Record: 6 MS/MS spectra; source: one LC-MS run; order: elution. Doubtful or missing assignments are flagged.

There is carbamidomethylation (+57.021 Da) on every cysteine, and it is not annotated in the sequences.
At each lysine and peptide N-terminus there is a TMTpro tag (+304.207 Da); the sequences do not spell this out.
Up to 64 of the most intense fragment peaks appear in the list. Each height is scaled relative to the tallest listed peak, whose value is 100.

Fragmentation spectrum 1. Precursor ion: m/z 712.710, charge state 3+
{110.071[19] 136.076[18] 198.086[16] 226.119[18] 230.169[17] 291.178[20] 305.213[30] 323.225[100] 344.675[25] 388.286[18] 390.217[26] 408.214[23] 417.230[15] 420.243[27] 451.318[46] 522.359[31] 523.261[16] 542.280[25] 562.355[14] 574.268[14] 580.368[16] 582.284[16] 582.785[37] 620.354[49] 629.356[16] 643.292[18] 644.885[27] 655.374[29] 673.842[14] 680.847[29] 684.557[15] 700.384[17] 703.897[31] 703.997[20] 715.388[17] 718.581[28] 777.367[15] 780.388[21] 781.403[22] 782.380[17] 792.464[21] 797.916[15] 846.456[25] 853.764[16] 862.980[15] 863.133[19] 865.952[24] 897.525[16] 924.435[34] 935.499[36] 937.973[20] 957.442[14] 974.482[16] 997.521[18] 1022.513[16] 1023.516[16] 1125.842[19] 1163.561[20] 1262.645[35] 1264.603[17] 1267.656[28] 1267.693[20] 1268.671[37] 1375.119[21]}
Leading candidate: DTVCSGVTGAM(ox)NVAK isolated at M+2, probability 0.99
Monoisotopic mass: 2133.1055 Da
Protein: Perilipin-4 (PLIN4, Q96Q06)
Species: Homo sapiens
Observed mass: 2135.108 Da (M+2 peak)
Fragment annotation:
* 451.318 = y1
* 522.359 = y2
* 1267.693 = y10
* 420.243 = b1
* 620.354 = b3
* 780.388 = b4
* 924.435 = b6
* 1023.516 = b7
* 1163.561 = b9-H2O
* 305.213 = intact tag

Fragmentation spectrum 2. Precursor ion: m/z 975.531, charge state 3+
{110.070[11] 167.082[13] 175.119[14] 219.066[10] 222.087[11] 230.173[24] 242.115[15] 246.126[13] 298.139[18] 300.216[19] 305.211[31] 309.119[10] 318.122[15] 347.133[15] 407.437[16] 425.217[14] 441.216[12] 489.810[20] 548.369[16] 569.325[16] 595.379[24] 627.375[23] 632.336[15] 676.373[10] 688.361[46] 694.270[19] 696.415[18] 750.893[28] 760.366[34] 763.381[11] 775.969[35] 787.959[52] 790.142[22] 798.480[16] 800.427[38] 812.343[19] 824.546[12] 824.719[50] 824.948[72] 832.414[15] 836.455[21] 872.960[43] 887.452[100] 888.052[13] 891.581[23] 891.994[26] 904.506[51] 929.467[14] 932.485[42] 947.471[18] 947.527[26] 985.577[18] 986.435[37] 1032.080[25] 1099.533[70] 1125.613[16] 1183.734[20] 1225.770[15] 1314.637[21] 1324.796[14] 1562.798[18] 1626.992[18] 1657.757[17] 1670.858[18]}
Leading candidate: SKPGQ(deam)FIRSVDPDSPAEASGLR isolated at M+1, probability 0.50; or SKPGQFIRSVDPDSPAEASGLR isolated at M+2, probability 0.35; or something unlisted, probability 0.15
Either deamidation, or the instrument picked a heavier isotope.
Protein: Na(+)/H(+) exchange regulatory cofactor NHE-RF1 (NHERF1, O14745)
Species: Homo sapiens
Observed mass: 2923.571 Da (M+1 peak)
Fragment annotation under the best match:
* 175.119 = y1
* 632.336 = y6
* 800.427 = y8
* 887.452 = y9
* 1099.533 = y11
* 824.546 = b2
* 489.810 = b4++
* 904.506 = b11-NH3++
* 298.139 = internal PAE
* 305.211 = intact tag

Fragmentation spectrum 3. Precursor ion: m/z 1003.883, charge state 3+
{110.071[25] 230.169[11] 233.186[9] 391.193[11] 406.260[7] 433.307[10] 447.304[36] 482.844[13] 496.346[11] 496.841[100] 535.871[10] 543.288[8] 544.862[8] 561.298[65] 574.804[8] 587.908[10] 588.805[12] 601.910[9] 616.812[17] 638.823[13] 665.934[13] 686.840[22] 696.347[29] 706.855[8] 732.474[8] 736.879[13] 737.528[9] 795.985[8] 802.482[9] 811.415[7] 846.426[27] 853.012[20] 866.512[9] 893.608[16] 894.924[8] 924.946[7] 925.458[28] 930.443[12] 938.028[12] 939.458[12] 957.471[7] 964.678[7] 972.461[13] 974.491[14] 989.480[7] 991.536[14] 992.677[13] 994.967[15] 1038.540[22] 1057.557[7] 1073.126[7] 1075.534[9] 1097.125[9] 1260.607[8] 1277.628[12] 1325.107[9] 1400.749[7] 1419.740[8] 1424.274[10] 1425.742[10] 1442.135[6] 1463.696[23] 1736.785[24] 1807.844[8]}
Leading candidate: KGVVPLAGTDGETTTQGLDGLSER, probability 0.99
Monoisotopic mass: 3008.6275 Da
Protein: Fructose-bisphosphate aldolase C (ALDOC, P09972)
Species: Homo sapiens
Observed mass: 3008.627 Da
Fragment annotation:
* 391.193 = y3
* 561.298 = y5
* 846.426 = y8
* 974.491 = y9
* 1075.534 = y10
* 588.805 = y11++
* 1277.628 = y12
* 1463.696 = y14
* 1736.785 = y17
* 1807.844 = y18
* 737.528 = b1
* 893.608 = b3
* 447.304 = b3++
* 992.677 = b4
* 496.841 = b4++
* 601.910 = b6++
* 665.934 = b8++
* 802.482 = b11++
* 543.288 = y5-H2O
* 957.471 = y9-NH3
* 1260.607 = y12-NH3
* 964.678 = a4

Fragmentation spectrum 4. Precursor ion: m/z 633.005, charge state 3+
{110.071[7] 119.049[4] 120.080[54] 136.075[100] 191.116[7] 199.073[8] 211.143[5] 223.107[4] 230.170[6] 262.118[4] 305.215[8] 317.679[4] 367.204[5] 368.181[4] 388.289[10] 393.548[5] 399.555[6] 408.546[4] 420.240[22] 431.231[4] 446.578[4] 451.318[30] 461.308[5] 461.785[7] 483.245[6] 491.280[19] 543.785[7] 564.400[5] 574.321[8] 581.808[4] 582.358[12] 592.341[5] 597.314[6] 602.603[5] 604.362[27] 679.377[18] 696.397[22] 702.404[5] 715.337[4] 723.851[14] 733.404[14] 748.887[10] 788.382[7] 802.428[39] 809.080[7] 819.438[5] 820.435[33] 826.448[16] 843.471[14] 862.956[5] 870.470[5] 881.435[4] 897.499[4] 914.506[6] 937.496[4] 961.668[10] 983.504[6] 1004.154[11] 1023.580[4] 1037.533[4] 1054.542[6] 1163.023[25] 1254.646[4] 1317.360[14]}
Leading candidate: N(deam)ALESYAFNMK, probability 0.99
Monoisotopic mass: 1895.9948 Da
Observed mass: 1895.993 Da
Fragment annotation:
* 451.318 = y1
* 582.358 = y2
* 696.397 = y3
* 843.471 = y4
* 914.506 = y5
* 420.240 = b1
* 491.280 = b2
* 604.362 = b3
* 733.404 = b4
* 820.435 = b5
* 983.504 = b6
* 1054.542 = b7
* 679.377 = y3-NH3
* 826.448 = y4-NH3
* 802.428 = b5-H2O
* 262.118 = internal FN
* 120.080 = imm. F
* 136.075 = imm. Y
* 305.215 = intact tag

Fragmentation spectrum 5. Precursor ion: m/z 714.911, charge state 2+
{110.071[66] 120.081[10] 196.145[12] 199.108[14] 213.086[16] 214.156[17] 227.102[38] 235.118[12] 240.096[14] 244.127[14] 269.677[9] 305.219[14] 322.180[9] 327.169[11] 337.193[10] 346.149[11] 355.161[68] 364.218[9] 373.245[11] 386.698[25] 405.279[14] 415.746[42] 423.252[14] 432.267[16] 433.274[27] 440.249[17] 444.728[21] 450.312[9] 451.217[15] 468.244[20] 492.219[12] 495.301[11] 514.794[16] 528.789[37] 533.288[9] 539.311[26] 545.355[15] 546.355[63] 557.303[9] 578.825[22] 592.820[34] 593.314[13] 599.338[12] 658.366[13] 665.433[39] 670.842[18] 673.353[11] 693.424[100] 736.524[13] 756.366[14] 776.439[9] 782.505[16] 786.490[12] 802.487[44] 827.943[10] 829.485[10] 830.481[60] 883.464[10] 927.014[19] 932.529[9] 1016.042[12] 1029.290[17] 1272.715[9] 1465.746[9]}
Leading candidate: QLFHPEQLI, probability 0.85; or QIFHPEQLI, probability 0.10
Mass alone cannot separate the I and L versions.
Monoisotopic mass: 1427.8097 Da
Observed mass: 1427.807 Da
Fragment annotation under the best match:
* 373.245 = y3
* 599.338 = y5
* 883.464 = y7
* 433.274 = b1
* 546.355 = b2
* 693.424 = b3
* 830.481 = b4
* 415.746 = b4++
* 528.789 = b6++
* 592.820 = b7++
* 405.279 = a1
* 665.433 = a3
* 802.487 = a4
* 355.161 = internal PEQ
* 468.244 = internal PEQL
* 492.219 = internal HPEQ
* 110.071 = imm. H
* 120.081 = imm. F

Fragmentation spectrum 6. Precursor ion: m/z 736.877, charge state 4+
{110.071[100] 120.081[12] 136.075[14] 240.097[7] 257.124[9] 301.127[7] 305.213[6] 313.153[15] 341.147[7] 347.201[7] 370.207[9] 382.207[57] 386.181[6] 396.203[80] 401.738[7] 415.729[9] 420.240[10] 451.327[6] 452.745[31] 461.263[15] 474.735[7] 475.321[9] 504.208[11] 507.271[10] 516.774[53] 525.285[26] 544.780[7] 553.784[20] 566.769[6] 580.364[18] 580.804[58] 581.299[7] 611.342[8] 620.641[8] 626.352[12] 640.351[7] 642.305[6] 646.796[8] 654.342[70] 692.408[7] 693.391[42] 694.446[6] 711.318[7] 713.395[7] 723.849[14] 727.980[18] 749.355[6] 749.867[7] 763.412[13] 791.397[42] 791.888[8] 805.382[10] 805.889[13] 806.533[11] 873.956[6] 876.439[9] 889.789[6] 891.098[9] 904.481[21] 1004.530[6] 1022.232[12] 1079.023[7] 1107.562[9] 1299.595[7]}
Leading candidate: VAMSHFEPNEYIHYDLLEK isolated at M+1, probability 0.35; or VAMSHFEPN(deam)EYIHYDLLEK, probability 0.30; or something unlisted, probability 0.35
Either deamidation, or the instrument picked a heavier isotope.
Observed mass: 2943.479 Da (M+1 peak)
Fragment annotation under the best match:
* 451.327 = y1
* 580.364 = y2
* 806.533 = y4
* 611.342 = y7++
* 475.321 = b2
* 693.391 = b4
* 415.729 = b5++
* 553.784 = b7++
* 723.849 = b10++
* 805.382 = b11++
* 620.641 = b13+++
* 544.780 = b7-H2O++
* 341.147 = internal EPN
* 504.208 = internal PNEY
* 110.071 = imm. H
* 120.081 = imm. F
* 136.075 = imm. Y
* 305.213 = intact tag
* 805.889 = b11++ isotope

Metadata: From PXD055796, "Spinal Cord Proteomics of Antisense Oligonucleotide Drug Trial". This sample is of Homo sapiens origin. Sample conditions: run type: fraction series; material: spinal cord tissue; extract: high-pH reversed-phase peptide fraction; fraction: 87. Cleaved with trypsin. Spectra were recorded on Orbitrap Astral using HCD fragmentation.